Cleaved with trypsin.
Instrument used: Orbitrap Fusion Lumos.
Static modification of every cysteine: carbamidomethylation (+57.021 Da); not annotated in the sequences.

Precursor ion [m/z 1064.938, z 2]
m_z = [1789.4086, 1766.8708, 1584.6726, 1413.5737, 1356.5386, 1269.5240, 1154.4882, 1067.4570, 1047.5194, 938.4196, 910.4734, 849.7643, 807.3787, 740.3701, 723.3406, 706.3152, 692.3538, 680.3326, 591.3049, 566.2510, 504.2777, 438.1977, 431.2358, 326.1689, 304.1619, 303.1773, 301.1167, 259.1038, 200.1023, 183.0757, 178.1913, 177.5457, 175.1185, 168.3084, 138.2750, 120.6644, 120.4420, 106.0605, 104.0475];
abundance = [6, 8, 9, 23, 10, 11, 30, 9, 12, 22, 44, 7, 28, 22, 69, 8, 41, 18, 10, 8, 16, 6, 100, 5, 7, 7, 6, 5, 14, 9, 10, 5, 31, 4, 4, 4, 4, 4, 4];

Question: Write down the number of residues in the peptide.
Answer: Length: 21 residues.

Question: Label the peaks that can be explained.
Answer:
* 175.1185 = y1 +R
* 304.1619 = y2 +E
* 504.2777 = y4 +SL
* 591.3049 = y5 +S
* 692.3538 = y6 +T
* 807.3787 = y7 +D
* 938.4196 = y8 +M
* 1067.4570 = y9 +E
* 1154.4882 = y10 +S
* 1269.5240 = y11 +D
* 1356.5386 = y12 +S
* 1413.5737 = y13 +G
* 200.1023 = b2 +AQ
* 183.0757 = b2-NH3
* 259.1038 = SNG internal

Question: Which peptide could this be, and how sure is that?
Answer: AQSNGSGNGSDSEMDTSSLER
Confidence: almost certain, 99%
Competing matches: none

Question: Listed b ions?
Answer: b2.

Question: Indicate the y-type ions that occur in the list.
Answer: y1, y2, y4, y5, y6, y7, y8, y9, y10, y11, y12 and y13.